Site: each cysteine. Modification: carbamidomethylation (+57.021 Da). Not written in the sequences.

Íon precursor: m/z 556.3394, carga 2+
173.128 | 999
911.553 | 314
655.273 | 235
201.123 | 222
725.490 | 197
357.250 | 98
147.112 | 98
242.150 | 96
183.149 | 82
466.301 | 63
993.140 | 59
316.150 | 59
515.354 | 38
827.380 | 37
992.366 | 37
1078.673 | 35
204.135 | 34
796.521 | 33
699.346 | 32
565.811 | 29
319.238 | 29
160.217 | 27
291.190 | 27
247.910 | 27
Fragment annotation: {"y1 +K": 147.112, "y5": 515.354, "y7 +PI": 725.490, "y8 +A": 796.521, "y9 +D": 911.553, "b2 +TV": 201.123, "b3 +D": 316.150, "a2": 173.128, "int PILAA": 466.301}
Putative IDs:
  TVDAPILAAIK | 99%
Mods: none; Chemical formula: C51H90N12O15; Precursor error: -0.6 ppm; Source protein: Large ribosomal subunit protein eL6 (rpl-6, P47991); Position in protein: 178-188; Organism: Caenorhabditis elegans; Precursor neutral mass: 1110.664 Da

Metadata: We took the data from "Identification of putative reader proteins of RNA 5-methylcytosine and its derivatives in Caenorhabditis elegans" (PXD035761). organism=Caenorhabditis elegans. Recorded for this sample: material: whole worm lysate, RNA bait pulldown; time: gravid adult; medium: NGM plates with E. coli HB101. The peptides come from proteins digested with trypsin. The data come from Q Exactive. Note that fragments of known charge are reported as if singly charged.